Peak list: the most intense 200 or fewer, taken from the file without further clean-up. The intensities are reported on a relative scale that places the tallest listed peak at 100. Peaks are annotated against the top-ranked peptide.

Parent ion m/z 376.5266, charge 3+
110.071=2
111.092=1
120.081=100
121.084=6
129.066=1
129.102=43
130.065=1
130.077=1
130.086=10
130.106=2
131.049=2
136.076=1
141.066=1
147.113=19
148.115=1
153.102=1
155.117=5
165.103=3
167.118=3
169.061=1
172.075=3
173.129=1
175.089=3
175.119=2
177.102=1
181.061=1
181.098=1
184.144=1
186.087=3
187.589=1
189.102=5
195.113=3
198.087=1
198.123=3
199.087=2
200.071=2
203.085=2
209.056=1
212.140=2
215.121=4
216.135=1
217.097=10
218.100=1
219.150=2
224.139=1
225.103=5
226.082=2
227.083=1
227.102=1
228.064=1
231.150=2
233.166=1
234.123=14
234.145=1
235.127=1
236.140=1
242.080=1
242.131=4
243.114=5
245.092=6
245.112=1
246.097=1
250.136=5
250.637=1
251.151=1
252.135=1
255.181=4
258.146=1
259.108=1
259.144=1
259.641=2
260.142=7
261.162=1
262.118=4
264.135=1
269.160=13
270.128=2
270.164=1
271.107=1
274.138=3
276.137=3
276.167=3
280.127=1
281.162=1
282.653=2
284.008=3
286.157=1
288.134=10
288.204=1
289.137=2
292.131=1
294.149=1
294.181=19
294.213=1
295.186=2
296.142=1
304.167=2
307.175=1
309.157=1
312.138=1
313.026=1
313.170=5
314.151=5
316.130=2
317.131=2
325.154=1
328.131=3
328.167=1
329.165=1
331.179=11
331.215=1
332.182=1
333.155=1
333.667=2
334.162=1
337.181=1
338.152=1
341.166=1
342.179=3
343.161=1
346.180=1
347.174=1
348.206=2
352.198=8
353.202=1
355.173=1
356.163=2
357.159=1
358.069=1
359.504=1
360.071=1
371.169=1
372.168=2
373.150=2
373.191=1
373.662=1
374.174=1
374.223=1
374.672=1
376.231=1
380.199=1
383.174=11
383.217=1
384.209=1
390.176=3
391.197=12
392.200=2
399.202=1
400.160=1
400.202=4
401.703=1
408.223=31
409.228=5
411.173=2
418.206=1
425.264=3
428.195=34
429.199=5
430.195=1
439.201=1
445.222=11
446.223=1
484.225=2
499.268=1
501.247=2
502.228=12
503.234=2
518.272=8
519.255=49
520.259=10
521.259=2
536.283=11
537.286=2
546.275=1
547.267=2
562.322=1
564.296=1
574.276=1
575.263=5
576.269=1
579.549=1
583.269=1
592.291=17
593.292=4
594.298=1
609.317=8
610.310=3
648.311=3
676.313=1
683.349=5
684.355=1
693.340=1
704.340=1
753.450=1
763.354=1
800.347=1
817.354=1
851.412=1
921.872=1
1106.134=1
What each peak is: 147.11 (y1); 294.18 (y2); 408.22 (y3); 536.28 (y4); 683.35 (y5); 342.18 (y5++); 399.20 (y6++); 260.14 (b2); 331.18 (b3); 445.22 (b4); 592.29 (b5); 129.10 (y1-H2O); 130.09 (y1-NH3); 391.20 (y3-NH3); 518.27 (y4-H2O); 519.26 (y4-NH3); 333.67 (y5-NH3++); 242.13 (b2-H2O); 243.11 (b2-NH3); 313.17 (b3-H2O); 314.15 (b3-NH3); 428.20 (b4-NH3); 574.28 (b5-H2O); 575.26 (b5-NH3); 288.13 (b5-NH3++); 564.30 (a5); 175.09 (internal-MA-CO); 186.09 (internal-AN); 203.09 (internal-MA); 234.12 (internal-NF-CO); 262.12 (internal-NF); 333.16 (internal-ANF); 390.18 (internal-NFQ); 120.08 (immonium F); 121.08 (immonium F iso1); 148.12 (y1 iso1); 235.13 (internal-NF-CO iso1); 295.19 (y2 iso1); 332.18 (b3 iso1); 392.20 (y3-NH3 iso1); 409.23 (y3 iso1); 429.20 (b4-NH3 iso1); 446.22 (b4 iso1); 520.26 (y4-NH3 iso1); 521.26 (y4-NH3 iso2); 537.29 (y4 iso1); 576.27 (b5-NH3 iso1); 593.29 (b5 iso1); 594.30 (b5 iso2); 684.36 (y5 iso1)
Peptide call: KMANFQNFK
Conf.: 0.99
Formula: C51H78N14O13S
Monoisotopic mass: 1126.5593 Da
Matched intensity: 67%
Cleavages seen: 7 of 8
Species: Homo sapiens
Order taken from the database: K1-M2

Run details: Sample from Homo sapiens. Digestion of the proteins employed trypsin. The experiment used HCD for fragmentation.